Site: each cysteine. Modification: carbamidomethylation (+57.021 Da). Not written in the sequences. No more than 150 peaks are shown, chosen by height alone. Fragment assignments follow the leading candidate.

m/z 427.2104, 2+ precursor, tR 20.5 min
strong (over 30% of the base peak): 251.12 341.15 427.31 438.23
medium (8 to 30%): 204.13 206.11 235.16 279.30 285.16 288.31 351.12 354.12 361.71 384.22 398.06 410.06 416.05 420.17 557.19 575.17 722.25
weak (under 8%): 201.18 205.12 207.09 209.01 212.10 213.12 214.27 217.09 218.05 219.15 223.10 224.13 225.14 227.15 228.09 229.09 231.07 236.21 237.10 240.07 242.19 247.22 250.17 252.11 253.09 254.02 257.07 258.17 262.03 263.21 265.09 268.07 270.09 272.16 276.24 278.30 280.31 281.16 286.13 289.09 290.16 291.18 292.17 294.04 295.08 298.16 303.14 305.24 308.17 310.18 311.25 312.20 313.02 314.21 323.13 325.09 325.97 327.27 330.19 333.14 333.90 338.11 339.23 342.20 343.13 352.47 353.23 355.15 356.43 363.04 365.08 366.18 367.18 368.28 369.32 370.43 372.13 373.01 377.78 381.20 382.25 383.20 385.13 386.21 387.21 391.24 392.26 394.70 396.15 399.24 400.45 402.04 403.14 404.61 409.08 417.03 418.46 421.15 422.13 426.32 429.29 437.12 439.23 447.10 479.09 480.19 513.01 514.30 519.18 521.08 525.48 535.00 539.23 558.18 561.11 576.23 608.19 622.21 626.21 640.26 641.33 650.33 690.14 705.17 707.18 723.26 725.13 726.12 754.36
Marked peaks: y2 +GK (204.13) | y3 +H (341.15) | y4 +P (438.23) | y5 +H (575.17) | y5²⁺ (288.31) | y6 +F (722.25) | y6²⁺ (361.71) | b3 +MFH (416.05) | b5 +PH (650.33) | b6²⁺ +G (354.12) | y3-H2O (323.13) | b3-H2O (398.06) | a2 (251.12) | parent-H2O²⁺ (418.46) | b3 13C (417.03) | y4 13C (439.23) | y5 13C (576.23) | y6 13C (723.26)
Best hit: MFHPHGK (confident)
Molecular formula: C39H56N12O8S
Calculated mass: 852.4065 Da
Precursor mass error: -0.3 ppm
Bond coverage: 6 of 6
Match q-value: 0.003
Source protein: Polyketide biosynthesis cytochrome P450 PksS (pksS, O31785)
Organism: Bacillus subtilis
Neutral mass: 852.406 Da

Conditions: Organism(s): Bacillus subtilis subsp. subtilis NCIB 3610 = ATCC 6051 = DSM 10. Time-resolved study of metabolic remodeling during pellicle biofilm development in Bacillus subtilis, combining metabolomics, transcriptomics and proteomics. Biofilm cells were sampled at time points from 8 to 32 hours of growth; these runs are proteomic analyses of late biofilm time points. Sample conditions: strain: NCIB 3610; material: pellicle biofilm cells; time: 28 h. Digestion of the proteins employed trypsin. Fragmentation was done with HCD. Fragments were measured at unit resolution, so match them within 0.5 m/z.